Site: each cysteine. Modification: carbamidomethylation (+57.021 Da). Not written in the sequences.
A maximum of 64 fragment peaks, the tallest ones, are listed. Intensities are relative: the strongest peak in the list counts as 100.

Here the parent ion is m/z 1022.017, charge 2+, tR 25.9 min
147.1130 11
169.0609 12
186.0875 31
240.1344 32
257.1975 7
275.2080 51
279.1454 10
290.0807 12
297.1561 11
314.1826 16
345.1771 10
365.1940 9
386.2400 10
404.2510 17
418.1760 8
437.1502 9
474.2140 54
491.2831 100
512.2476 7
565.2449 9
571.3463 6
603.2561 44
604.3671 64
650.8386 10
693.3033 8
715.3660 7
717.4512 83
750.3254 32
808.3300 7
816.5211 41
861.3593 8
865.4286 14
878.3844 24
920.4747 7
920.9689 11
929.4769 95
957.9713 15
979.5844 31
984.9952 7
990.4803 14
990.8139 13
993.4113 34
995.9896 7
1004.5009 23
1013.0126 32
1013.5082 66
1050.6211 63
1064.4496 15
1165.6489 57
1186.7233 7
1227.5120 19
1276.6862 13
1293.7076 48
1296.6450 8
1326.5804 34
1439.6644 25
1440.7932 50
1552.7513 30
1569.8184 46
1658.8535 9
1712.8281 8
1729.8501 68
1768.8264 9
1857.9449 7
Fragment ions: 147.11 = y1, 169.06 = b2-NH3, 186.09 = b2, 257.20 = y2-H2O, 275.21 = y2, 290.08 = internal CE, 297.16 = b3-NH3, 314.18 = b3, 345.18 = internal SEK, 386.24 = y3-H2O, 404.25 = y3, 418.18 = internal KCE, 437.15 = internal CEF, 474.21 = b4, 491.28 = y4, 565.24 = internal KCEF, 603.26 = b5, 604.37 = y5, 717.45 = y6, 750.33 = b6, 816.52 = y7, 861.36 = b7-NH3, 865.43 = y14²⁺, 878.38 = b7, 920.47 = y15-H2O²⁺, 920.97 = y15-NH3²⁺, 929.48 = y15²⁺, 979.58 = y8, 985.00 = y16-NH3²⁺, 993.41 = b8, 1013.01 = parent-H2O²⁺, 1013.51 = parent-NH3²⁺, 1050.62 = y9, 1064.45 = b9, 1165.65 = y10, 1227.51 = b10, 1276.69 = y11-NH3, 1293.71 = y11, 1326.58 = b11, 1439.66 = b12, 1552.75 = b13, 1569.82 = y13, 1712.83 = y14-NH3, 1729.85 = y14, 1768.83 = b15, 1857.94 = y15
Rank 1: GQKCEFQDAYVLLSEKK (99%)
Modifications: only the fixed ones
Chemical formula: C90H143N23O29S
Stretches of unproven order: G1-Q2

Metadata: The biological material was derived from Homo sapiens. Sample details: strain: HEK293T; material: cells; treatment: control immunoprecipitation. Peptides were generated by digestion with trypsin. How were the ions fragmented? By HCD.